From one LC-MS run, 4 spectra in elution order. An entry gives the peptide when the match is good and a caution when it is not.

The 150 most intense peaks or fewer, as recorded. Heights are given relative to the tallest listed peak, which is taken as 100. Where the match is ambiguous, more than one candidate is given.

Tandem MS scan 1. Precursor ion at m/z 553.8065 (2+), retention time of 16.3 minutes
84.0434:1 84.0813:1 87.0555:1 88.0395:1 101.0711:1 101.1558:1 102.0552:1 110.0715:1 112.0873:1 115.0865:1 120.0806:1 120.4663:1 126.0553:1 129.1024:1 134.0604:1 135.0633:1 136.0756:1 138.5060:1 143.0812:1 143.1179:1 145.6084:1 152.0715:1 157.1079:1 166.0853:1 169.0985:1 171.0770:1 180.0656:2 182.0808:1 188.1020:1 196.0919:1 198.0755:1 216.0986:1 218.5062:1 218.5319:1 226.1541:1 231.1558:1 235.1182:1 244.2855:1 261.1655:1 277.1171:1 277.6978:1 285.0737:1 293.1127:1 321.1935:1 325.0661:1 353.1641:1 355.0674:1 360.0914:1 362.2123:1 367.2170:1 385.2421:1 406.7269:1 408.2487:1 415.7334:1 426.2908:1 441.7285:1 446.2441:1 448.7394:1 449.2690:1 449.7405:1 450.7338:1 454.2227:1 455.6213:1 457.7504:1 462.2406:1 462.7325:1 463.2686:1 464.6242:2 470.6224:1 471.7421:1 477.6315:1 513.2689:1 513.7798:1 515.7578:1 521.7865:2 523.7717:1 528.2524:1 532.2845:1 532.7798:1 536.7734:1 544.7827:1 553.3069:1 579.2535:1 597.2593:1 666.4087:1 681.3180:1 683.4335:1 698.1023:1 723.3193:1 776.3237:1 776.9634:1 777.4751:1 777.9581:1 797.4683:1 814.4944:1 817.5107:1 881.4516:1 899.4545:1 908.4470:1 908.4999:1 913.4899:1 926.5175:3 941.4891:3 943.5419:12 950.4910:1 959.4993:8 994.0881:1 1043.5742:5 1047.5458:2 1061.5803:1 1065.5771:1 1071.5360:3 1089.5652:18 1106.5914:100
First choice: RLRKEGGQY
Chance of being right: 60%
Could also be: none in contention
Observed mass: 1105.598 Da
Identified fragments:
182.0808,y1
681.3180,y6
950.4910,y8
426.2908,b3
277.6978,b4++
683.4335,b5
797.4683,b7
463.2686,b8++
293.1127,y2-NH3
666.4087,b5-NH3
362.2123,b6-NH3++
908.4999,b8-NH3
84.0434,imm. E-H2O
84.0813,imm. K-NH3
101.0711,imm. Q
102.0552,imm. E
112.0873,imm. R-NH3
136.0756,imm. Y

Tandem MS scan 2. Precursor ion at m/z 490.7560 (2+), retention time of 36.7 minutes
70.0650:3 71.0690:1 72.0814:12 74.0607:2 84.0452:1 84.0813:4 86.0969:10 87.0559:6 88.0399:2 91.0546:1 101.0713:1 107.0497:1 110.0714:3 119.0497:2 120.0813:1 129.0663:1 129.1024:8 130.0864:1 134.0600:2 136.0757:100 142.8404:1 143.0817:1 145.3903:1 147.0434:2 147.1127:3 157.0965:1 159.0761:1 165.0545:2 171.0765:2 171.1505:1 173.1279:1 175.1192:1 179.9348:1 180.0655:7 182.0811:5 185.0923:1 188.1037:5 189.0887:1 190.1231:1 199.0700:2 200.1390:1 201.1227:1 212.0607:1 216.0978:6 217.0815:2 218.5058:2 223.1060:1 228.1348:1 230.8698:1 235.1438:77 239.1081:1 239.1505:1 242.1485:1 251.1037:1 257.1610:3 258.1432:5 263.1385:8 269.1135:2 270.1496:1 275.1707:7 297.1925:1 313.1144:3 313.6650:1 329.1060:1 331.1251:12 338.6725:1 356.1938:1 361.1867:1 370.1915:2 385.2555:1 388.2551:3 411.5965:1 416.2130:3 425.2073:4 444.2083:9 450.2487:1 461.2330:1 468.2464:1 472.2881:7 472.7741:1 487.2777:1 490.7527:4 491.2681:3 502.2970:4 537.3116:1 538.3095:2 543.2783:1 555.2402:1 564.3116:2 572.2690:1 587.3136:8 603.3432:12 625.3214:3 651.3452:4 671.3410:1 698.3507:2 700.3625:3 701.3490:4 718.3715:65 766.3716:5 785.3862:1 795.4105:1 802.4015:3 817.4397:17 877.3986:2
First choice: YVDTNLQK
Chance of being right: 99%
Could also be: none in contention
Source protein: Mortality factor 4-like protein 1 (MORF4L1, Q9UBU8)
Residues: 104-111
Protein's organism: Homo sapiens
Observed mass: 979.497 Da
Residues whose order the peaks leave open: none
Identified fragments:
147.1127,y1
275.1707,y2
388.2551,y3
502.2970,y4
603.3432,y5
718.3715,y6
817.4397,y7
263.1385,b2
129.1024,y1-H2O
130.0864,y1-NH3
257.1610,y2-H2O
258.1432,y2-NH3
700.3625,y6-H2O
701.3490,y6-NH3
235.1438,a2
490.7527,precursor++
188.1037,internal TN-CO
189.0887,internal DT-CO
199.0700,internal DT-H2O
200.1390,internal NL-CO
216.0978,internal TN
217.0815,internal DT
228.1348,internal NL
242.1485,internal LQ
313.1144,internal DTN-H2O
331.1251,internal DTN
356.1938,internal NLQ
444.2083,internal DTNL
72.0814,imm. V
74.0607,imm. T
84.0452,imm. Q-NH3
84.0813,imm. K-NH3
86.0969,imm. L/I
87.0559,imm. N
88.0399,imm. D
101.0713,imm. Q
136.0757,imm. Y

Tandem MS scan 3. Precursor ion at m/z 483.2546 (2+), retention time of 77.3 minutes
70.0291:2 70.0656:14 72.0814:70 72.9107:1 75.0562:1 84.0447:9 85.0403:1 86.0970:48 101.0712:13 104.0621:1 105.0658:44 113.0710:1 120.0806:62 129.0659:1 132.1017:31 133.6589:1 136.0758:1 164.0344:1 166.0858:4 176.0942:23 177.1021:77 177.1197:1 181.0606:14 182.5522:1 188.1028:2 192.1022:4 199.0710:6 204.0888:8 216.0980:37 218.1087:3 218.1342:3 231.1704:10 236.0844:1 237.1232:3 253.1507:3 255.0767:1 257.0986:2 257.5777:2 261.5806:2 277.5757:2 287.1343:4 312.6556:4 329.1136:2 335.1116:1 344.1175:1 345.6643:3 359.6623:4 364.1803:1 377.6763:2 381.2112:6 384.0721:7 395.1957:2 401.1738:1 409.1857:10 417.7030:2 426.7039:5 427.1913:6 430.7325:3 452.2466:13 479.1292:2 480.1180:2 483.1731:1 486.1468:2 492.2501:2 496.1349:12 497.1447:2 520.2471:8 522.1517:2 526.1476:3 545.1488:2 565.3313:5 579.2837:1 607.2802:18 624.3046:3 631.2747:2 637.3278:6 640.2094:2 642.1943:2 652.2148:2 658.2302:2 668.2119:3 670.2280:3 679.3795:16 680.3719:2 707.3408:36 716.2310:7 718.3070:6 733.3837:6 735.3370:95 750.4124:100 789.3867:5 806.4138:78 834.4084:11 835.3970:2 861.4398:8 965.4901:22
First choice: unassigned
Observed mass: 964.495 Da

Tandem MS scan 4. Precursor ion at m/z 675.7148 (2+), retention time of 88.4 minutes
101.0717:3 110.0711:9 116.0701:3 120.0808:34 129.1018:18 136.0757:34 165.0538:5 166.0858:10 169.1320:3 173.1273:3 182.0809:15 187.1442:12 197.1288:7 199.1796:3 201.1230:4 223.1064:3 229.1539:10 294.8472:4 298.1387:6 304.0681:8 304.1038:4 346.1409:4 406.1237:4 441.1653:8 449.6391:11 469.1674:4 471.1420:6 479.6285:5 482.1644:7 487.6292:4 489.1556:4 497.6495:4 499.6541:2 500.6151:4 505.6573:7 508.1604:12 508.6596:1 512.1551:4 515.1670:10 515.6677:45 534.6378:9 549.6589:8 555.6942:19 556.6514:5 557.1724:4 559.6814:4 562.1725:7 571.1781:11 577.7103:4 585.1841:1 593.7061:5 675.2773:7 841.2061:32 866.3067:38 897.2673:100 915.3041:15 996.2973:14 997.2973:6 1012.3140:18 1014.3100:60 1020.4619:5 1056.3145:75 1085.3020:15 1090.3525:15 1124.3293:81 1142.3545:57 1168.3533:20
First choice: no peptide assigned
Observed mass: 1349.415 Da

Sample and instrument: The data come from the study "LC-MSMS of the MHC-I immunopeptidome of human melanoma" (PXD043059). Source species: Homo sapiens. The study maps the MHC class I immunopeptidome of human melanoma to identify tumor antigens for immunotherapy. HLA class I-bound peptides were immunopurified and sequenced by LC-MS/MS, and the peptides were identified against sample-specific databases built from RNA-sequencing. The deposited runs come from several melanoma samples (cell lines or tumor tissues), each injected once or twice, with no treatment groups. The sample: extract: MHC class I immunoprecipitated peptides. The samples were not digested with a protease. Run on orbitrap.